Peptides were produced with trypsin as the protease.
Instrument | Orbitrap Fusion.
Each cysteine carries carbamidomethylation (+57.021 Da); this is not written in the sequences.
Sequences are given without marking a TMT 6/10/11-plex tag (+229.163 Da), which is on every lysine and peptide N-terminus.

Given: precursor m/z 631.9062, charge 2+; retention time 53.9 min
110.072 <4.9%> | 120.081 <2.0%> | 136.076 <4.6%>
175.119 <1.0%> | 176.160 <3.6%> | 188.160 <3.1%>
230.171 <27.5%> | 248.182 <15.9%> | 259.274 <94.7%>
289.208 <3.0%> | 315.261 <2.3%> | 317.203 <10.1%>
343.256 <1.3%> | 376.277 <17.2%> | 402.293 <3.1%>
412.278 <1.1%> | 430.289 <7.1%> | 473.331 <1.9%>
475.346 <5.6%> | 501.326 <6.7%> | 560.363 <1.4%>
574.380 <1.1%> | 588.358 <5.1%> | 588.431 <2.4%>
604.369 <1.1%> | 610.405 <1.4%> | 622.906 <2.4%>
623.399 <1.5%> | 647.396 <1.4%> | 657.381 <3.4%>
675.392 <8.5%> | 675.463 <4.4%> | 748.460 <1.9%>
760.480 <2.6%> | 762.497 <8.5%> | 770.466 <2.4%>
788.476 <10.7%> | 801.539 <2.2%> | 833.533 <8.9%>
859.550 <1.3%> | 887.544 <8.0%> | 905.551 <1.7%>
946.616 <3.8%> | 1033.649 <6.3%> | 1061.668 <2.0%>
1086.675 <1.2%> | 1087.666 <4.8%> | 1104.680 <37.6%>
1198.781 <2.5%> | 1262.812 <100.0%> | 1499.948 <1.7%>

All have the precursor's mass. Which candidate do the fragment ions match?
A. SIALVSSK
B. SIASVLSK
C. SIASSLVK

(C)

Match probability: 0.99
Interpreted peaks:
m/z 230.171: whole tag
m/z 289.208: a1
m/z 317.203: b1
m/z 376.277: y1
m/z 402.293: a2
m/z 412.278: b2-H2O
m/z 430.289: b2
m/z 473.331: a3
m/z 475.346: y2
m/z 501.326: b3
m/z 560.363: a4
m/z 588.358: b4
m/z 588.431: y3
m/z 622.906: precursor-H2O++
m/z 623.399: precursor-NH3++
m/z 647.396: a5
m/z 657.381: b5-H2O
m/z 675.392: b5
m/z 675.463: y4
m/z 760.480: a6
m/z 762.497: y5
m/z 770.466: b6-H2O
m/z 788.476: b6
m/z 833.533: y6
m/z 859.550: a7
m/z 887.544: b7
m/z 946.616: y7
m/z 1262.812: precursor